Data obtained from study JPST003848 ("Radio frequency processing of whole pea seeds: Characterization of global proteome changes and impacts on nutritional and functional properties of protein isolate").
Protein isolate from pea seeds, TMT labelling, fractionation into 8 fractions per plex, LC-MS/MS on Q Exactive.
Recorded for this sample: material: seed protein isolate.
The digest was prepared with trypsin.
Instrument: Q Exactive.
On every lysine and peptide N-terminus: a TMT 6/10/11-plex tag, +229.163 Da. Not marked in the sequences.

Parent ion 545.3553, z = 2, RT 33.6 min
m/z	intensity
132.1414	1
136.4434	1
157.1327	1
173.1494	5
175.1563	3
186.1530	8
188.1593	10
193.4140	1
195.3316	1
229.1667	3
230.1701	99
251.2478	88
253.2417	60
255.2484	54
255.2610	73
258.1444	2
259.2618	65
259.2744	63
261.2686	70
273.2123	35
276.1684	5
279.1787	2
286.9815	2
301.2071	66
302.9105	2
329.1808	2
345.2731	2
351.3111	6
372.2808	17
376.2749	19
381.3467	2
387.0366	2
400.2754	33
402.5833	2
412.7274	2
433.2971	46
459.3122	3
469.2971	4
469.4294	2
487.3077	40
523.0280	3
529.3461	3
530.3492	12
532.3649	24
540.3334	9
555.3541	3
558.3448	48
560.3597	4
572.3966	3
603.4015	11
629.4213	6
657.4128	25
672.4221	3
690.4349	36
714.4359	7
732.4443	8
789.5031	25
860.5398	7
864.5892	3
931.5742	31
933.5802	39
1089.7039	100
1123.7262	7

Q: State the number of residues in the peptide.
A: 7 residues long.

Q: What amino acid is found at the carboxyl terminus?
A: Lysine [K].

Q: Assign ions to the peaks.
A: 376.27 = y1 +K; 433.30 = y2 +G; 532.36 = y3 +V; 603.40 = y4 +A; 690.43 = y5 +S; 789.50 = y6 +V; 301.21 = b1 +A; 400.28 = b2 +V; 487.31 = b3 +S; 558.34 = b4 +A; 657.41 = b5 +V; 714.44 = b6 +G; 672.42 = y5-H2O; 469.30 = b3-H2O; 540.33 = b4-H2O; 273.21 = a1; 372.28 = a2; 459.31 = a3; 530.35 = a4; 629.42 = a5; 1089.70 = precursor; 258.14 = VSA internal; 230.17 = intact tag

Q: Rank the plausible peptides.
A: AVSAVGK (very strong)

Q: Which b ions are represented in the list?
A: b1, b2, b3, b4, b5 and b6.

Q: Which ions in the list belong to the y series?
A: y1, y2, y3, y4, y5 and y6.